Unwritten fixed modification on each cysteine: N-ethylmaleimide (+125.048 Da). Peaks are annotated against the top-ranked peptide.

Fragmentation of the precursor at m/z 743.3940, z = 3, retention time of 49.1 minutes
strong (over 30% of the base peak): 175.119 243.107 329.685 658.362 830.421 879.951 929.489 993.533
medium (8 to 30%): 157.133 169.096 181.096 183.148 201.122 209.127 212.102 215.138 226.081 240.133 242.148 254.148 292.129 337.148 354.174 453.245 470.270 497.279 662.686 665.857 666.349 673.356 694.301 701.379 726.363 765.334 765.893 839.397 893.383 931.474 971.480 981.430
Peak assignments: 175.119: y1 +R, 658.362: y5, 329.685: y5 2+, 665.857: y11 2+, 701.379: y12 2+ +A, 765.893: y13 2+ +E, 830.421: y14 2+ +E, 879.951: y15 2+ +V, 929.489: y16 2+ +V, 993.533: y17 2+ +K, 243.107: b2 +NQ, 470.270: b4 +KV, 226.081: b2-NH3, 354.174: b3-NH3, 453.245: b4-NH3, 169.096: int AP, 201.122: int SI, 673.356: int PSIFLD
Peptide call: NQKVVEEAPSIFLDPETRR, 0.99
Modifications: none
Elemental formula: C97H158N28O32
Mass error: +0.2 ppm
Explained intensity: 71%
Observed mass: 2227.160 Da
Residues whose order the peaks leave open: N1-Q2, P9-D14, P15-R18

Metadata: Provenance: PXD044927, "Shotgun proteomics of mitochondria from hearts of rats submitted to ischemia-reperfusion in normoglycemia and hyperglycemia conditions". organism=Rattus norvegicus. Conditions of this sample: material: cardiac mitochondria; treatment: ex vivo ischemia-reperfusion; medium: hyperglycemic Krebs-Henseleit buffer. Enzymatic digestion was performed using trypsin. Data acquired on Q Exactive HF.